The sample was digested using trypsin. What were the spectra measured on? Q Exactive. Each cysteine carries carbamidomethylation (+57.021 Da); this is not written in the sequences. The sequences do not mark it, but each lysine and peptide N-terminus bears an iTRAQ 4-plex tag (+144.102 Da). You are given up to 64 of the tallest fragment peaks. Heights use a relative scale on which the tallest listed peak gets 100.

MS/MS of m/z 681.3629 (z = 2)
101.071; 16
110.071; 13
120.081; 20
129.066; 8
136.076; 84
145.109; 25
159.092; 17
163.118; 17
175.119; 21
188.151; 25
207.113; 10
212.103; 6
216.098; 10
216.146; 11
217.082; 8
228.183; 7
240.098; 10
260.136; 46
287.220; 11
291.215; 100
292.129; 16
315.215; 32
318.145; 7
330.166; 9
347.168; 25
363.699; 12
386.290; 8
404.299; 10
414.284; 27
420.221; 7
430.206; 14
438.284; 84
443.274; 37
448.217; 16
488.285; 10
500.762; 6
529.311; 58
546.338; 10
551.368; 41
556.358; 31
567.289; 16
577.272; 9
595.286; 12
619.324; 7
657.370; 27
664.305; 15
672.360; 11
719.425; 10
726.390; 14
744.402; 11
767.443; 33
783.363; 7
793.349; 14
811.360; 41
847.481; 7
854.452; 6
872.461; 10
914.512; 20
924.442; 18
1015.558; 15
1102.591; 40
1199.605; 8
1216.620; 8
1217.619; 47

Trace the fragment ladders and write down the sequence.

A precursor at m/z 681.3629 with charge 2+ means a neutral mass of 1360.711 Da.

Reading from the C-terminal end, the y series starts at water plus a proton (19.018):
y1 291.215: +272.197 = K(+144.10)
y2 438.284: +147.069 = F
y3 551.368: +113.084 = L/I
y5 767.443: +216.075 = perhaps D + T, or E + S (order unknown)
y6 914.512: +147.069 = F
y7 1015.558: +101.046 = T
y8 1102.591: +87.033 = S
From the last y ion to the whole peptide (MH+): 259.13 = perhaps D, after taking off the terminal +144.10

Start at 1.007 (a proton) and follow the b series from the N-terminus:
b1 260.136: +259.129 = perhaps D, after taking off the terminal +144.10
b2 347.168: +87.032 = S
b3 448.217: +101.049 = T
b4 595.286: +147.069 = F
b6 811.360: +216.074 = perhaps D + T, or E + S (order unknown)
b7 924.442: +113.082 = L/I
MH+ less water exceeds the last b ion by 419.27, corresponding to perhaps F + K(+144.10) (order unknown)

Partial sequence: (259.129 Da)STF(216.074 Da)LFK. Any L could be I.

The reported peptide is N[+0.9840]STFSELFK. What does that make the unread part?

[+144.1021]-N[+0.9840] accounts for the 259.129 gap (calc. 259.129).
SE accounts for the 216.074 gap (calc. 216.075).
Whole peptide: calculated 1360.712 Da, measured 1360.711.

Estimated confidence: very strong
Identified fragments:
- 291.215: y1
- 438.284: y2
- 551.368: y3
- 767.443: y5
- 914.512: y6
- 1015.558: y7
- 1102.591: y8
- 260.136: b1
- 347.168: b2
- 448.217: b3
- 595.286: b4
- 811.360: b6
- 924.442: b7
- 430.206: b3-H2O
- 577.272: b4-H2O
- 664.305: b5-H2O
- 793.349: b6-H2O
- 420.221: a3
- 567.289: a4
- 783.363: a6
- 672.360: prec-H2O 2+
- 217.082: internal SE
- 330.166: internal SEL
- 120.081: Imm-F
- 145.109: whole tag